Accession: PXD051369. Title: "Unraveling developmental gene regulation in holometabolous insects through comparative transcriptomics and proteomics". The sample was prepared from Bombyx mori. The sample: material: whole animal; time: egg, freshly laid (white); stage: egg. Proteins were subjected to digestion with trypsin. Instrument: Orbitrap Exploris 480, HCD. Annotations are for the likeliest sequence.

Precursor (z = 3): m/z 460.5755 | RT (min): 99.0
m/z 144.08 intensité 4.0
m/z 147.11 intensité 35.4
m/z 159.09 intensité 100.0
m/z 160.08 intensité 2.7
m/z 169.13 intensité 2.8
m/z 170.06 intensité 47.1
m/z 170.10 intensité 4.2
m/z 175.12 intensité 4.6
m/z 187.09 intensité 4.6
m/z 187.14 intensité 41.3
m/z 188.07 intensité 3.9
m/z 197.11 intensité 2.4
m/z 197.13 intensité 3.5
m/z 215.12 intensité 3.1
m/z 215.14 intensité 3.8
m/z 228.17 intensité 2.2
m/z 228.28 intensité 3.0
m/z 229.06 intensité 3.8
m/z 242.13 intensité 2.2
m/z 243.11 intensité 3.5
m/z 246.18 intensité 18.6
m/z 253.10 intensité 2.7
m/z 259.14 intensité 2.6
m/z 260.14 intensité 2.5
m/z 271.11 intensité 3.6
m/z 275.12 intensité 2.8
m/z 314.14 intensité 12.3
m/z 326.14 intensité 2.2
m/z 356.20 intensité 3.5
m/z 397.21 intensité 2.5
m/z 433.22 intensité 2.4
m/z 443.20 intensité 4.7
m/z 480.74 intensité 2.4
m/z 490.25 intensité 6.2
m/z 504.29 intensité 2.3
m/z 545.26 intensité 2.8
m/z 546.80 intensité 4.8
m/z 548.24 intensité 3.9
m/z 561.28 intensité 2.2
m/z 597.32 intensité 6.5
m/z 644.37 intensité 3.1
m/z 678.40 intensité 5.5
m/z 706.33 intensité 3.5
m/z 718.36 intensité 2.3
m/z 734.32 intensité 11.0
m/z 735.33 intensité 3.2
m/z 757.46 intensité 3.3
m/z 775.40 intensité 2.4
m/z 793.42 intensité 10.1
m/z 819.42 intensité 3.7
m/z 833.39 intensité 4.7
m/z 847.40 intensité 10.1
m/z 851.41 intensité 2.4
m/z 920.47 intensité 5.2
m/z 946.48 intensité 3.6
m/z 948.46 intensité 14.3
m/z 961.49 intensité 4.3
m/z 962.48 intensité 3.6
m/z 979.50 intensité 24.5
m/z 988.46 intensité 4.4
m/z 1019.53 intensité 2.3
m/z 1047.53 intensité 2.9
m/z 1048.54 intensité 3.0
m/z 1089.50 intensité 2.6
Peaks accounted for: [(147.11, "y1 +K"), (246.18, "y2 +V"), (678.40, "y5 +RFE"), (793.42, "y6 +D"), (397.21, "y6(2+)"), (979.50, "y7 +W"), (490.25, "y7(2+)"), (546.80, "y8(2+) +L"), (597.32, "y9(2+) +T"), (228.17, "y2-H2O"), (961.49, "y7-H2O"), (962.48, "y7-NH3"), (988.46, "b7-NH3"), (260.14, "a2"), (187.14, "internal TL-CO"), (197.13, "internal TL-H2O"), (215.14, "internal TL"), (433.22, "internal RFE"), (548.24, "internal DRFE"), (159.09, "immonium W")]
Best hit: WTLWDRFEVK
Chance of being right: 0.99
Modifications: none | Intensity explained: 57% | Bond coverage: 7 of 9 | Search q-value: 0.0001 | Observed mass: 1378.705 Da | Order not fixed by the main ion series: R6-E8